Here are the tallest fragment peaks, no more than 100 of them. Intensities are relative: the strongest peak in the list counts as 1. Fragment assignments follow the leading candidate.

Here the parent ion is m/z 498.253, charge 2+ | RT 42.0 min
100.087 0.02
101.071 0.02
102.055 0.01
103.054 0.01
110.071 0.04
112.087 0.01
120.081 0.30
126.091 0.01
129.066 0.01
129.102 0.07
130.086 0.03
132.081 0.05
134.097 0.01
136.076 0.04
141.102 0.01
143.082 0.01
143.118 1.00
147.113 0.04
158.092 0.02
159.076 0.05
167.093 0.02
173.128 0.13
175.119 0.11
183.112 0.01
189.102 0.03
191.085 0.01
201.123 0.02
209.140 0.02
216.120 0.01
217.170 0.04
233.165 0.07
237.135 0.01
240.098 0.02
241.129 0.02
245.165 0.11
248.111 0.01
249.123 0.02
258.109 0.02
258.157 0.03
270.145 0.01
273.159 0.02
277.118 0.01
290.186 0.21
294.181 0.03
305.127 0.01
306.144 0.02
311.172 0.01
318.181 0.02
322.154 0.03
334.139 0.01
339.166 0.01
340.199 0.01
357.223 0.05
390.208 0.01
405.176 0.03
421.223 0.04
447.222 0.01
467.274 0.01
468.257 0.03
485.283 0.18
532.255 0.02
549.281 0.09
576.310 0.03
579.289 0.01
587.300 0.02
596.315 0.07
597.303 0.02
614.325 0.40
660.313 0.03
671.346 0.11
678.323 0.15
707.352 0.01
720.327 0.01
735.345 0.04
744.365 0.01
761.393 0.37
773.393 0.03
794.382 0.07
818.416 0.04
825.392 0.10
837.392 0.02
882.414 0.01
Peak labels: y1 +R 175.12, y2 +M[+15.9949] 322.15, y3 +V 421.22, y4 +Q 549.28, y5 +E 678.32, y6 +F 825.39, b2 +[+57.0215]-LF 318.18, b3 +E 447.22, y1-NH3 158.09, y2-CH4SO 258.16, y2-NH3 305.13, y3-CH4SO 357.22, y4-CH4SO 485.28, y4-NH3 532.26, y5-CH4SO 614.33, y5-H2O 660.31, y6-CH4SO 761.39, a1 143.12, a2 290.19, int EQ-H2O 240.10, int FE-CO 249.12, int EQ 258.11, int FE 277.12, int FEQ 405.18, imm Q 101.07, imm E 102.06, imm R-NH3 112.09, imm F 120.08
Rank 1: [+57.0215]-LFEQVM[+15.9949]R, 0.75; another sequence or form, 0.25
Precursor neutral mass: 994.491 Da

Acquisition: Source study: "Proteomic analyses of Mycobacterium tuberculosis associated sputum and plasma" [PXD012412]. The study's record names Mycobacterium tuberculosis and Homo sapiens. Protein cleavage by trypsin. The measurements used Q Exactive as the mass spectrometer and HCD for fragmentation.